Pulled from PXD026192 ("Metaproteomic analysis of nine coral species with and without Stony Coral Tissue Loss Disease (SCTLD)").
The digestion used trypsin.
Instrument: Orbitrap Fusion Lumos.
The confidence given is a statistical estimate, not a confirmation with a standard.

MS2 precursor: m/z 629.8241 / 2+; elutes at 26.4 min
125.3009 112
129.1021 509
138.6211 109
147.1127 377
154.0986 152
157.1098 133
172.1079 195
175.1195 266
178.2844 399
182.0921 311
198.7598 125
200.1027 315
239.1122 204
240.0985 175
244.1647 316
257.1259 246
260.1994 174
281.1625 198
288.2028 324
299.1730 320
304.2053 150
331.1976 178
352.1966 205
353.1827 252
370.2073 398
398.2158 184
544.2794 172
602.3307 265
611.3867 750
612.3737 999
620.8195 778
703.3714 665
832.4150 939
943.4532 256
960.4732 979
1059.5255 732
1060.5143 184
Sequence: QAVQETANELR
Posterior probability: 0.99
Not ruled out: n/a
Modifications: none | Chemical formula: C51H87N17O20 | Precursor mass error: +1.8 ppm | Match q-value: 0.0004 | Order not shown by the fragments: Q1-A2, A7-E9
Interpreted peaks:
  960.4732 y8
  832.4150 y7
  620.8195 prec-H2O²⁺
  1059.5255 y9
  703.3714 y6
  288.2028 y2
  299.1730 b3
  200.1027 b2
  182.0921 b2-H2O
  175.1195 y1
  602.3307 y5
  943.4532 y8-NH3
  352.1966 y6²⁺
  281.1625 b3-H2O
  172.1079 a2
  157.1098 y1-H2O